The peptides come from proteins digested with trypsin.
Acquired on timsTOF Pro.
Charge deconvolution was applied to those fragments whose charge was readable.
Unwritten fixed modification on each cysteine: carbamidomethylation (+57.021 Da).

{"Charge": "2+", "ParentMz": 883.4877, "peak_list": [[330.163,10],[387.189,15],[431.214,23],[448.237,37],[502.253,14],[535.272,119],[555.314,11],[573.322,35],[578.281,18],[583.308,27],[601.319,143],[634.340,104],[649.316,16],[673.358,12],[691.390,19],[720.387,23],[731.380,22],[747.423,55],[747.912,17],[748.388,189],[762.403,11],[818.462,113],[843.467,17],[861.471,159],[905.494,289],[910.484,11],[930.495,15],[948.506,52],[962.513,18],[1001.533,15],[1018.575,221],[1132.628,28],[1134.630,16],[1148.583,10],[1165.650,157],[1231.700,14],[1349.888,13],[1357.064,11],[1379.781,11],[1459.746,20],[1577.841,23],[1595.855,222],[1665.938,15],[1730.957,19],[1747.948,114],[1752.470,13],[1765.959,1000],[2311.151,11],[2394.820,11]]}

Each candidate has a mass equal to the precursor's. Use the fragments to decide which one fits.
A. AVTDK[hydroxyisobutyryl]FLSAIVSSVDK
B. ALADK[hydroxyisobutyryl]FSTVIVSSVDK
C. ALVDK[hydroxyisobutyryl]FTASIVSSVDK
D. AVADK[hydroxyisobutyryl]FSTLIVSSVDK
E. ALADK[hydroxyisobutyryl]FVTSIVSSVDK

AVTDK[hydroxyisobutyryl]FLSAIVSSVDK, candidate A.

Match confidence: fairly high
Identified fragments: 448.237 = y4, 535.272 = y5, 634.340 = y6, 747.423 = y7, 818.462 = y8, 905.494 = y9, 1018.575 = y10, 1165.650 = y11, 1379.781 = y12, 747.912 = y13++, 1595.855 = y14, 387.189 = b4, 601.319 = b5, 748.388 = b6, 861.471 = b7, 948.506 = b8, 1132.628 = b10, 1231.700 = b11, 431.214 = y4-NH3, 1577.841 = y14-H2O, 583.308 = b5-H2O, 843.467 = b7-H2O, 930.495 = b8-H2O, 1001.533 = b9-H2O, 573.322 = a5, 1765.959 = p, 330.163 = DK[hydroxyisobutyryl] internal, 578.281 = TDK[hydroxyisobutyryl]F internal